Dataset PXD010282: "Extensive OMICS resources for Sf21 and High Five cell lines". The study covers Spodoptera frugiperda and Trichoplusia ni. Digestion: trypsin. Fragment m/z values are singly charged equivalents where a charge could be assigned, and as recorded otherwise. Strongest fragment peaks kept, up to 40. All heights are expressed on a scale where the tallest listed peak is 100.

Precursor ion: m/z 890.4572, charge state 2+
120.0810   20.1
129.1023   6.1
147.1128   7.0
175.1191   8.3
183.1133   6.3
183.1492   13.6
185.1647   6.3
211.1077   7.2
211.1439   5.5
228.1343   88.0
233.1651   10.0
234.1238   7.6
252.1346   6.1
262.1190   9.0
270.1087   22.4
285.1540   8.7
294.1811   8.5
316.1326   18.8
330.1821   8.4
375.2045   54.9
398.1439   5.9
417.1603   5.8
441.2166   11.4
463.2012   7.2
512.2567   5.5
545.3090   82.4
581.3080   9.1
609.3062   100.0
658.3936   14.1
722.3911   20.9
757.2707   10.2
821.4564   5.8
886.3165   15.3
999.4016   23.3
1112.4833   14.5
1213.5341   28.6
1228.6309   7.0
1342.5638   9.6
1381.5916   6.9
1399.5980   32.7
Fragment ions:
  147.1128 y_1 +K
  294.1811 y_2 +F
  441.2166 y_3 +M(+15.99)
  512.2567 y_4 +A
  609.3062 y_5 +P
  722.3911 y_6 +I
  821.4564 y_7 +V
  228.1343 b_2 +IN
  375.2045 b_3 +F
  545.3090 b_5 +IG
  129.1023 y_1-H2O
  658.3936 y_6-CH4SO
  1228.6309 y_12-CH4SO
  211.1077 b_2-NH3
  183.1492 internal-IP-CO
  211.1439 internal-IP
  234.1238 internal-NF-CO
  262.1190 internal-NF
  285.1540 internal-IGN
  316.1326 internal-PAM(+15.99)
  463.2012 internal-PAM(+15.99)F
  120.0810 imm. F
Best match: INFIGNDNAVIPAM(+15.99)FK, 99%
Modified residues: oxidation on M14; Error: -1.5 ppm; Precursor neutral mass: 1778.900 Da; Residues the ladder does not order: I1-N2, I4-G5, N6-A9